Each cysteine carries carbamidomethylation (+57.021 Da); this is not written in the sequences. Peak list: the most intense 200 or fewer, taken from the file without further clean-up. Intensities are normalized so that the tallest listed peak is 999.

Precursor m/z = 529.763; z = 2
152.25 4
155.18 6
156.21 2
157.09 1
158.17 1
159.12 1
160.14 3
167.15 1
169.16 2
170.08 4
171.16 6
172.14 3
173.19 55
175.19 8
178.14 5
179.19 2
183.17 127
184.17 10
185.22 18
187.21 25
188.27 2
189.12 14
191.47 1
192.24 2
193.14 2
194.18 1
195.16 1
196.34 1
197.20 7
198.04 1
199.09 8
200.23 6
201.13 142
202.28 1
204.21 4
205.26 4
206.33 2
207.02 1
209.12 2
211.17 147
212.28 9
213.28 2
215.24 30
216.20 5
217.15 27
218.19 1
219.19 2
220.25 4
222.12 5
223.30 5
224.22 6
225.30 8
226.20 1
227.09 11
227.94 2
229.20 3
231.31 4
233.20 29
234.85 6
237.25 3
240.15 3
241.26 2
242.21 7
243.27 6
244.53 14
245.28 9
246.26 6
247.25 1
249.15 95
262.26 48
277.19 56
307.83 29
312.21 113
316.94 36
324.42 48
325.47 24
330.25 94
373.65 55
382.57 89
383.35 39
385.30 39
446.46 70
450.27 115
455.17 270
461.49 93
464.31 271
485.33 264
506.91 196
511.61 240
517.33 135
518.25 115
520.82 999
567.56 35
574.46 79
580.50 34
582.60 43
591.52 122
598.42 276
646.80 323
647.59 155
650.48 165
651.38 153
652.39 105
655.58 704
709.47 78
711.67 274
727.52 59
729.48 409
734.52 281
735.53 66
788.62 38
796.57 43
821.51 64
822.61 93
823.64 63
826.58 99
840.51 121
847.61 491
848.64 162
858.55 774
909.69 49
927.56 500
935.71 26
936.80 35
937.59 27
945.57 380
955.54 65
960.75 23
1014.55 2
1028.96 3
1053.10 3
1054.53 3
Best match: LSEMIHDTL [0.99]
PTMs: none
Molecular formula: C45H75N11O16S
Interpreted peaks: 173.19 = a(2) | 183.17 = b(2)-H2O | 201.13 = b(2) | 215.24 = y(2)-H2O | 233.20 = y(2) | 312.21 = b(3)-H2O | 330.25 = b(3) | 464.31 = b(8)^2 or y(8)-H2O^2 | 485.33 = y(4) | 520.82 = precursor-H2O^2 | 574.46 = b(5) | 580.50 = y(5)-H2O | 598.42 = y(5) | 729.48 = y(6) | 826.58 = b(7) | 840.51 = y(7)-H2O | 858.55 = y(7) | 927.56 = b(8) | 945.57 = y(8)

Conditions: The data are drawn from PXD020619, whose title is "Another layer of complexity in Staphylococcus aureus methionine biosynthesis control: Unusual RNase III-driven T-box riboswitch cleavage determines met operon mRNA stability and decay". The sample is from Staphylococcus aureus subsp. aureus str. Newman. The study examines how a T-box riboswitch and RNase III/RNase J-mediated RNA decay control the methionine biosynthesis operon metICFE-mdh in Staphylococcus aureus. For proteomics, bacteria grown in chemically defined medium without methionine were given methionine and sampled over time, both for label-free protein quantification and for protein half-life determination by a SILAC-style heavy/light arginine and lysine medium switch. Conditions of this sample: strain: Newman; material: cells; medium: chemically defined medium without methionine; treatment: methionine addition after methionine deprivation; dose: 10 mM methionine. Peptides were produced with trypsin as the protease. Expect fragment mass errors of up to 0.5 m/z.